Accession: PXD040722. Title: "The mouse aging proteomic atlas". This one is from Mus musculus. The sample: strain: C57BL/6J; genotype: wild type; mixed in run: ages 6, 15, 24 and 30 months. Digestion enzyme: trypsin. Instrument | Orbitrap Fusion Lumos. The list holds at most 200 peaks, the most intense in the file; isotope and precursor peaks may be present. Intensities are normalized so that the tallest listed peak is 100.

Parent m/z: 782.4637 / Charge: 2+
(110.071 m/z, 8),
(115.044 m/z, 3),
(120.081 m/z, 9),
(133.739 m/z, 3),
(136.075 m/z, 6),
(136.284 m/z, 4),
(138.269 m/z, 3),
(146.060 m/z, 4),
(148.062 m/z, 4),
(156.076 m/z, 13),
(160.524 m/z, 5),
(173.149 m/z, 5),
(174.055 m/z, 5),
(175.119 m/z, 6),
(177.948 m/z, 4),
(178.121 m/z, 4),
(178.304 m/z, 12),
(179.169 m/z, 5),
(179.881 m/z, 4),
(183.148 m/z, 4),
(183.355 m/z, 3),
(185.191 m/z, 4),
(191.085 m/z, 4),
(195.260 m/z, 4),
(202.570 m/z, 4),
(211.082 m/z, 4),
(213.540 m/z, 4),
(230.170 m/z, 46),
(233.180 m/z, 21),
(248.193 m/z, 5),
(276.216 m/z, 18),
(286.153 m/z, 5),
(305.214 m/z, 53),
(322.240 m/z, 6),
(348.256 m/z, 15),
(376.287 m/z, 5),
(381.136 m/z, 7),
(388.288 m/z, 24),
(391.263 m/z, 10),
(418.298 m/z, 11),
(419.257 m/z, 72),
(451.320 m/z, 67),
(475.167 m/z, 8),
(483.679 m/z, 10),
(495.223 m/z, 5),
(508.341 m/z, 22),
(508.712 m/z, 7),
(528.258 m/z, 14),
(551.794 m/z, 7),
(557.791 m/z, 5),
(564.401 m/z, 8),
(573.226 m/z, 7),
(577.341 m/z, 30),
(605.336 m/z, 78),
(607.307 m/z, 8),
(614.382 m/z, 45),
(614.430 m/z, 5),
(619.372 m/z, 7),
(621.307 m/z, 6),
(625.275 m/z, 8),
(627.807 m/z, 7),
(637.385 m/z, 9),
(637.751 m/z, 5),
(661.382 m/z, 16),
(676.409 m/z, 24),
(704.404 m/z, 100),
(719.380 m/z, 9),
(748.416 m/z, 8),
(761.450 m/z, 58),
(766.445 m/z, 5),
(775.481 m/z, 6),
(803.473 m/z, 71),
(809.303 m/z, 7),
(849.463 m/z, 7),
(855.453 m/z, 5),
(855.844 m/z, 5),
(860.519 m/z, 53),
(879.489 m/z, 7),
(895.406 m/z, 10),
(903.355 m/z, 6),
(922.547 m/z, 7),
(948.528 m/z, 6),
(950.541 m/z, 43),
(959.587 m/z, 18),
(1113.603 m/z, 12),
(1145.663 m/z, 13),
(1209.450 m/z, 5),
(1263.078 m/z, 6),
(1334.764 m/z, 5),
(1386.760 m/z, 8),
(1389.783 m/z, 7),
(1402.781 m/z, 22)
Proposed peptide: (+304.21)-NWVVFYK(+304.21)
Assignment confidence: 99%
Alternative assignments: -
Molecular formula: C65[13C]14H116N12[15N]4O16
Monoisotopic mass: 1562.9106 Da
Share of listed intensity explained: 58%
Bonds covered: 6 of 6
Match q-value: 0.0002
Source protein: von Willebrand factor A domain-containing protein 8 (Vwa8, Q8CC88)
Position in protein: 1237-1243
Taxon: Mus musculus
Measured neutral mass: 1562.913 Da
Residues whose order the peaks leave open: none
Identified fragments: 120.08 -> immonium F | 136.08 -> immonium Y | 286.15 -> int WV | 305.21 -> cleaved tag | 391.26 -> a1 | 419.26 -> b1 | 451.32 -> y1 | 577.34 -> a2 | 605.34 -> b2 | 614.38 -> y2 | 676.41 -> a3 | 704.40 -> b3 | 761.45 -> y3 | 775.48 -> a4 | 803.47 -> b4 | 860.52 -> y4 | 922.55 -> a5 | 950.54 -> b5 | 959.59 -> y5 | 1113.60 -> b6 | 1145.66 -> y6